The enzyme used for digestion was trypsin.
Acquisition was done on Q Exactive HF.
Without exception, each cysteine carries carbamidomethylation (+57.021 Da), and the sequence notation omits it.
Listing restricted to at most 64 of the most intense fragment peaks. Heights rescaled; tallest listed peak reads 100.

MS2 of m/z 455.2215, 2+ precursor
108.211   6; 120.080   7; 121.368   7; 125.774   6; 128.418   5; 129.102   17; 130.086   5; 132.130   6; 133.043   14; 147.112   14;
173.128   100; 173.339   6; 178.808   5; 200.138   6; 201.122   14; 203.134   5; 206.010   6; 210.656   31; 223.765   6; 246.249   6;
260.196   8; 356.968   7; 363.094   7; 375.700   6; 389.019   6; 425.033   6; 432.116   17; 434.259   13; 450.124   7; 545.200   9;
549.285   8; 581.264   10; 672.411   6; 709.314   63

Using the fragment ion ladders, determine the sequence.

The neutral mass is 908.428 Da for the 2+ precursor at m/z 455.2215.

With water plus a proton (19.018) as the starting point, the y ladder from the C-terminus reads:
y1 147.112: +128.094 = K
y2 260.196: +113.084 = L/I
y4 434.259: +174.063 = maybe S + S
y5 549.285: +115.026 = D
y6 709.314: +160.029 = C(+57.02)
From: last y ion; to: whole peptide (MH+); difference: 200.12 = a mass that would fit L/I + S, or T + V

What the steps support is [200.12]CD[174.063]LK; they leave the rest open. L stands for leucine or isoleucine, which have the same mass.

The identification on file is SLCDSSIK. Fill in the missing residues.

200.12 = SL (calculated 200.116)
174.063 = SS (calculated 174.064)
Whole peptide: calculated 908.427 Da, measured 908.428.

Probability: 99%
Peak assignments: 147.112 y1; 260.196 y2; 434.259 y4; 549.285 y5; 709.314 y6; 201.122 b2; 129.102 y1-H2O; 130.086 y1-NH3; 545.200 b5-H2O; 173.128 a2; 363.094 internal CDS; 450.124 internal CDSS; 133.043 immonium C(cam)